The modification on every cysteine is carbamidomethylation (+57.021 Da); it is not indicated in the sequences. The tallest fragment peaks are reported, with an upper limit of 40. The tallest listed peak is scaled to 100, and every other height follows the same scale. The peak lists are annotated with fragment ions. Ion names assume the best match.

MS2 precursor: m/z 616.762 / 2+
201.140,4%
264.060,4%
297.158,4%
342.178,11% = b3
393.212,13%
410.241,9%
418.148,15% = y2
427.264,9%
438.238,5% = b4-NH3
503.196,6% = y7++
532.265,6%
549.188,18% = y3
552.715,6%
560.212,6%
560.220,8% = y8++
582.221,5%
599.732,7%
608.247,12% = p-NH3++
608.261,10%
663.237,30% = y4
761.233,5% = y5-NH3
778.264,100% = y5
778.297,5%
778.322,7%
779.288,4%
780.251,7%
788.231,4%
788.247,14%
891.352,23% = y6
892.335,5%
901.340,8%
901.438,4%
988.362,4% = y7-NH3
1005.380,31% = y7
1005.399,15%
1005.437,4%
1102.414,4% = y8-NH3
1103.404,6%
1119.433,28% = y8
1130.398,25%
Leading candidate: INNIDNMY[+79.9663]R - 0.99
PTMs: phosphorylation on Y8; Molecular formula: C48H78N15O19PS; Monoisotopic mass: 1231.5057 Da; Intensity explained: 61%; Bonds covered: 7 of 8; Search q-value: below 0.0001; Protein: tRNA (guanine(37)-N(1))-methyltransferase (TRMT5, Q32P41); Protein's organism: Homo sapiens; Measured neutral mass: 1231.509 Da; Residues whose order the peaks leave open: Y8-R9

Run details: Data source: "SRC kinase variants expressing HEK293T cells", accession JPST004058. Sample from Homo sapiens. Proteins were proteolysed with trypsin.